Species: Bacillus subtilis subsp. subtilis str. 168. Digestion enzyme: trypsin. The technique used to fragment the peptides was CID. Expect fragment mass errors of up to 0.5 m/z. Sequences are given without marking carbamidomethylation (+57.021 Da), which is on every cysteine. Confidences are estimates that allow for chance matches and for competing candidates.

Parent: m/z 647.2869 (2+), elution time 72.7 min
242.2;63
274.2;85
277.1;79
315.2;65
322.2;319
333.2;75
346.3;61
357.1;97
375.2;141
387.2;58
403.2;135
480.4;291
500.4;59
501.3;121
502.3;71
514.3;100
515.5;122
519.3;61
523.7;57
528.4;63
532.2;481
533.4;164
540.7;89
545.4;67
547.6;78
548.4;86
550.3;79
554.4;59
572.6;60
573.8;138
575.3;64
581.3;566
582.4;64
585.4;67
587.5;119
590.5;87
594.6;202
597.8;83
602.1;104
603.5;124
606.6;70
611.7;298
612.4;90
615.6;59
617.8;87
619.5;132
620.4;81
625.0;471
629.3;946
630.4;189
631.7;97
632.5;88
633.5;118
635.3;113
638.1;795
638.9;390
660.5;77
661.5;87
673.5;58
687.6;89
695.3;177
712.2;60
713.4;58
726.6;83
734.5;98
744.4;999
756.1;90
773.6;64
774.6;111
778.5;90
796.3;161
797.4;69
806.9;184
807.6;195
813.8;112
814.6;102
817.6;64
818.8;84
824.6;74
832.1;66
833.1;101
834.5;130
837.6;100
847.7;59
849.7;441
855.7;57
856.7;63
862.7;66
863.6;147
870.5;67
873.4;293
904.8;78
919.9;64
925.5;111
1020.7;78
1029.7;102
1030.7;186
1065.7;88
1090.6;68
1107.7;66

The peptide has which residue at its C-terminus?
K (lysine).

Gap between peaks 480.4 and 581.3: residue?
Peak-to-peak difference 100.9; matches threonine (T), residue mass 101.0.

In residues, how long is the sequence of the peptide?
Its length is 11 residues.

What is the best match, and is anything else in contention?
EGSFEYTFEGK, confident, 99%

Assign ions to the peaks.
- y3 +EGK, 333.2
- y4 +F, 480.4
- y5 +T, 581.3
- y6 +Y, 744.4
- y7 +E, 873.4
- y9 +SF, 1107.7
- y9(2+), 554.4
- b3 +EGS, 274.2
- b5 +FE, 550.3
- y3-H2O, 315.2
- b4-H2O, 403.2
- b5-H2O, 532.2
- b6-H2O, 695.3
- b7-H2O, 796.3
- precursor-H2O(2+), 638.1
- b5-H2O M+1, 533.4
- y5 M+1, 582.4
- b7-H2O M+1, 797.4

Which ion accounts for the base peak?
m/z 744.4 = y6; the last 6 residues (YTFEGK), charge 1+.

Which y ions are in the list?
y3, y4, y5, y6, y7 and y9.

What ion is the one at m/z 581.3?
Assignment for m/z 581.3: y5, i.e. the last 5 residues (TFEGK), charge 1+.

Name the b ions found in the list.
b3 and b5.